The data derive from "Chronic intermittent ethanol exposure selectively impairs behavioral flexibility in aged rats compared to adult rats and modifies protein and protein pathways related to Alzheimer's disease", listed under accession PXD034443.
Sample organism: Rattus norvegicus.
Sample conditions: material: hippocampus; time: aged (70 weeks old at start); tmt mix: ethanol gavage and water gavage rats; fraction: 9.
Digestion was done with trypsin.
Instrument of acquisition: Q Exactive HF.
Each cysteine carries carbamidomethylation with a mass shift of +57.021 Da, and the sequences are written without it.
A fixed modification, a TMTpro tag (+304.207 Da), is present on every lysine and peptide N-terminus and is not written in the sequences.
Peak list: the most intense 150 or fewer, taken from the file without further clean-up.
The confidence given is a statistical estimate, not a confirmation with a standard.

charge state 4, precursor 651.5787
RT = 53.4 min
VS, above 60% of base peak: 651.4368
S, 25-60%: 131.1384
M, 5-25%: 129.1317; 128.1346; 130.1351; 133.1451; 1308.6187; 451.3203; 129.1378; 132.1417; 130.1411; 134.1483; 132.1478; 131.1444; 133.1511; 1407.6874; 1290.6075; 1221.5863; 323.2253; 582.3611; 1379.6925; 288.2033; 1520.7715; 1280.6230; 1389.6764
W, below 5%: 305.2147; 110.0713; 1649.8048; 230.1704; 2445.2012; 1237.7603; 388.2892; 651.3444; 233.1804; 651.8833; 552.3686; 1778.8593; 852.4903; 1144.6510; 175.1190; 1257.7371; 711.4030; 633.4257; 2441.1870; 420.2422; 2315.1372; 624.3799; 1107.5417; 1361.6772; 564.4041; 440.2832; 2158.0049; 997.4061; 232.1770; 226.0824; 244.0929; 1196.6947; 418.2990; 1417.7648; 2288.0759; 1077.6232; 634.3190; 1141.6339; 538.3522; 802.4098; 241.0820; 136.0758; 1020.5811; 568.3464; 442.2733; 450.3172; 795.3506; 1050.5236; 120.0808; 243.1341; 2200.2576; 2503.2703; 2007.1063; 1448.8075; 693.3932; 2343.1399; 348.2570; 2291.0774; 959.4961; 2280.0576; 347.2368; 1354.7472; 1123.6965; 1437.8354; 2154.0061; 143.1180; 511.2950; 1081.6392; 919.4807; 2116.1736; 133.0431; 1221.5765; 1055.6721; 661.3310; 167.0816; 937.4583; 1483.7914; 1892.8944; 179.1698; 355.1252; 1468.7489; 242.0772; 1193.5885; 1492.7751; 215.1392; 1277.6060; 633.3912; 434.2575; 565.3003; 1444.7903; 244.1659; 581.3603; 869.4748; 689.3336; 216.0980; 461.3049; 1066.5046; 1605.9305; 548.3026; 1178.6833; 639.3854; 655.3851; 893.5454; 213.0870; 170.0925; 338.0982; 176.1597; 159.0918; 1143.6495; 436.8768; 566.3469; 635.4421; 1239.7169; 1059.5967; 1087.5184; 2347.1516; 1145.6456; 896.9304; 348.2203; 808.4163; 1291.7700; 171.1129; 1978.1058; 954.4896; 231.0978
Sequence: N[Deamidated]RDVEMGNSVIEENEMK - very strong, 99%
Matched intensity: 65%; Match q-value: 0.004; Order not fixed by the main ion series: R2-E5
Fragment ions: 451.3203 -> y1, 582.3611 -> y2, 711.4030 -> y3, 954.4896 -> y5, 420.2422 -> b1, 919.4807 -> b5, 1050.5236 -> b6, 1107.5417 -> b7, 1221.5863 -> b8, 1308.6187 -> b9, 1407.6874 -> b10, 1520.7715 -> b11, 1649.8048 -> b12, 1778.8593 -> b13, 1892.8944 -> b14, 693.3932 -> y3-H2O, 808.4163 -> y4-NH3, 937.4583 -> y5-NH3, 1066.5046 -> y6-NH3, 1290.6075 -> b9-H2O, 1389.6764 -> b10-H2O, 1193.5885 -> a8, 1280.6230 -> a9, 1379.6925 -> a10, 1492.7751 -> a11, 215.1392 -> internal IE-CO, 216.0980 -> internal EN-CO, 226.0824 -> internal EN-H2O, 243.1341 -> internal IE, 244.0929 -> internal EN, 305.2147 -> tag ion, 128.1346 -> reporter, 129.1317 -> reporter, 129.1378 -> reporter, 130.1351 -> reporter, 130.1411 -> reporter, 131.1384 -> reporter, 131.1444 -> reporter, 132.1417 -> reporter, 132.1478 -> reporter, 133.1451 -> reporter, 133.1511 -> reporter, 134.1483 -> reporter